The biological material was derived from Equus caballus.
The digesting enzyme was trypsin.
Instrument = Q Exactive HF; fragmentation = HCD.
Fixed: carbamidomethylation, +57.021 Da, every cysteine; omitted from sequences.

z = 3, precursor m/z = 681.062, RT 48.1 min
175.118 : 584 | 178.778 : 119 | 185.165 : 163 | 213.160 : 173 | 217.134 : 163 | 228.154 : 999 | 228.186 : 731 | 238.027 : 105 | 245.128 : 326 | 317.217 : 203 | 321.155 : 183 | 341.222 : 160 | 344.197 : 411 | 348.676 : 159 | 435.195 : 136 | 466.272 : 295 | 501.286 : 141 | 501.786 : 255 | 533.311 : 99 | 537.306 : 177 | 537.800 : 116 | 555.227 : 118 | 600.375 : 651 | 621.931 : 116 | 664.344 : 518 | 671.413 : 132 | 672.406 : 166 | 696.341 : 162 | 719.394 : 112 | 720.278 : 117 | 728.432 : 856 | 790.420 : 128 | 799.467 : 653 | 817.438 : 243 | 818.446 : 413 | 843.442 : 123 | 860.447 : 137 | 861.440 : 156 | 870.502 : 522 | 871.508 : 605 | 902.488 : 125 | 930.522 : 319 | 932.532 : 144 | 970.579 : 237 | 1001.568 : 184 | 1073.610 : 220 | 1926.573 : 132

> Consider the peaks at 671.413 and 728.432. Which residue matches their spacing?
gap=57.019; residue=glycine (G); residue mass=57.021

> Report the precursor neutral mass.
2040.164 Da = 3 × (m/z − 1.00728).

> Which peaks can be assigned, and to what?
a_2 185.17 | b_2 213.16 | y_3 317.22 | b_3 341.22 | y_6 600.38 | y_7 671.41 | y_8 728.43 | y_9 799.47 | b_7 817.44 | y_10 870.50 | b_8 930.52 | b_9 1001.57

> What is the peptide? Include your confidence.
LVQIEYALAAVAAGAPSVGIK
Reliability: almost certain

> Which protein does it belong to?
Proteasome subunit alpha type (PSMA2, F6TCI4), residues 19 to 39 (other genes whose proteins hold it: 1).

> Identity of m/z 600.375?
m/z 600.375 represents y_6, namely the last 6 residues (PSVGIK), charge 1+.